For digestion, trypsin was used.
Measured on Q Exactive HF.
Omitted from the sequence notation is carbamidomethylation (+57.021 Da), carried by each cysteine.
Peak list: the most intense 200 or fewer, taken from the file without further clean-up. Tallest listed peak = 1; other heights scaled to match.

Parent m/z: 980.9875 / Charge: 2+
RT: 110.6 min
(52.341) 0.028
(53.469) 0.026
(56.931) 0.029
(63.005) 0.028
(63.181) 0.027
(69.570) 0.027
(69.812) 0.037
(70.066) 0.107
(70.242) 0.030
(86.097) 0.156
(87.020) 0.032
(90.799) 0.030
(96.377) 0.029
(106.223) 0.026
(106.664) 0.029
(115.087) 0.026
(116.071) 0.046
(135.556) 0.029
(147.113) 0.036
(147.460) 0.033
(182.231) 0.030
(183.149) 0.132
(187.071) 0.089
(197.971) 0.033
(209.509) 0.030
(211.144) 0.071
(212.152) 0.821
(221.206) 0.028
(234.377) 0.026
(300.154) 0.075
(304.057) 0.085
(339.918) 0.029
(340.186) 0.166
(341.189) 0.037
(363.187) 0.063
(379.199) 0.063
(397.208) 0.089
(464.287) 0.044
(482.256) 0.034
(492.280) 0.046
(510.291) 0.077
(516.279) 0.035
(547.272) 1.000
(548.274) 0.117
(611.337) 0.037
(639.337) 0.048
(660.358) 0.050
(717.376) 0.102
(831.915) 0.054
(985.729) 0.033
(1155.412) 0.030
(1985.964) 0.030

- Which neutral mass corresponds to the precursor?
  Result 1959.960 Da; calc: (m/z − 1.00728) × 2.

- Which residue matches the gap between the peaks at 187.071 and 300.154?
  Difference 113.083, in line with leucine or isoleucine (L/I) (residue mass 113.084).

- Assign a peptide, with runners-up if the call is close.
  EGLPIEGFCVAAGIPSSEK, probability 99%

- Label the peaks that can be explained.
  {"70.07": "imm(P)", "86.10": "imm(L/I)", "147.11": "y1", "183.15": "int LP-CO", "187.07": "b2", "211.14": "int LP", "300.15": "b3", "340.19": "int PIE", "341.19": "int PIE isotope", "363.19": "y3", "379.20": "b4-H2O", "397.21": "b4", "492.28": "b5-H2O", "510.29": "b5", "547.27": "y5", "548.27": "y5 isotope", "611.34": "a6", "639.34": "b6", "660.36": "y6", "717.38": "y7"}